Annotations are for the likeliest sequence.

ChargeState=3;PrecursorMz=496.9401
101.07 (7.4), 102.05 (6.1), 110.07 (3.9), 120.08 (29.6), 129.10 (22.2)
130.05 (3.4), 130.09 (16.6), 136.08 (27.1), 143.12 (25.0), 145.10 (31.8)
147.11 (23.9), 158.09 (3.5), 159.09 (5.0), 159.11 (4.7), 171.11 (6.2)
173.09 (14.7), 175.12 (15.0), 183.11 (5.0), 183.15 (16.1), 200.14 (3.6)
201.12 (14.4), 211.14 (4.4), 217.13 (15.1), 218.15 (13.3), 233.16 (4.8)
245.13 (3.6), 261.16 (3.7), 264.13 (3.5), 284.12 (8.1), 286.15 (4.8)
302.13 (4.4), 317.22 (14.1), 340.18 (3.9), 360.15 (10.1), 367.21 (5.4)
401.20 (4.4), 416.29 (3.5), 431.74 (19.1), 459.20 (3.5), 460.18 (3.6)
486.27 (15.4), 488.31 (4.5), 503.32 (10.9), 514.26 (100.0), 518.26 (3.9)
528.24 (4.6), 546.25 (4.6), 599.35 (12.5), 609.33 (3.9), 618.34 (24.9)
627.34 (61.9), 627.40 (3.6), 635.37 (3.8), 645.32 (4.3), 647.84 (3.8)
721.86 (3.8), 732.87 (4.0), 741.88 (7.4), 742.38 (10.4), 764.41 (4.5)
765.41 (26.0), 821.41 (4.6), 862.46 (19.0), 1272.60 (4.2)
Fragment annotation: y1 at 147.11; y2 at 218.15; y3 at 317.22; y3^2 at 159.11; y4 at 416.29; y5 at 503.32; y6 at 618.34; y7 at 765.41; y8 at 862.46; y8^2 at 431.74; b2 at 286.15; b4 at 514.26; b5 at 627.34; y1-H2O at 129.10; y1-NH3 at 130.09; y2-H2O at 200.14; y2-NH3 at 201.12; b3-H2O at 367.21; b5-H2O at 609.33; a1 at 102.05; a4 at 486.27; a5 at 599.35; internal-VA-CO at 143.12; internal-VA at 171.11; internal-IP-CO at 183.15; internal-IP at 211.14; internal-PF-CO at 217.13; internal-PF at 245.13; internal-DSV-H2O at 284.12; internal-DSV at 302.13; internal-EIP at 340.18; internal-PFD at 360.15; internal-DSVV at 401.20; internal-PFDSV at 546.25; internal-PFDSVV at 645.32; Imm-F at 120.08
Best hit: ERVEIPFDSVVAK - near certain, 99%
Chemical formula: C67H109N17O21
Theoretical neutral mass: 1487.7984 Da
Precursor mass error: +0.1 ppm
Backbone bonds with an ion: 10 of 12
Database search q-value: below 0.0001
Observed mass: 1487.798 Da
Residues whose order the peaks leave open: E1-R2, V3-E4

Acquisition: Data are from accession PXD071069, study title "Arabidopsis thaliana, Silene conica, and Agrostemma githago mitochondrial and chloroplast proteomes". The study asks how loss of mitochondrial tRNA and ribosomal protein genes has reshaped the mitochondrial translation machinery, by comparing proteomes of purified mitochondria, purified chloroplasts and total leaf tissue across flowering plants with different mitochondrial gene content. Two biological replicates were taken per species and sample type. This subset holds the Arabidopsis thaliana purified chloroplast replicates. Experimental condition: organism: Arabidopsis thaliana; strain: Col-0; material: purified chloroplasts from rosette leaves; time: about 9 weeks after sowing; medium: potting mix, short day (10 h light); extract: PreOmics iST lysis, S-trap tryptic digest. Peptides were generated by digestion with trypsin. Data were collected with HCD fragmentation on Q Exactive HF.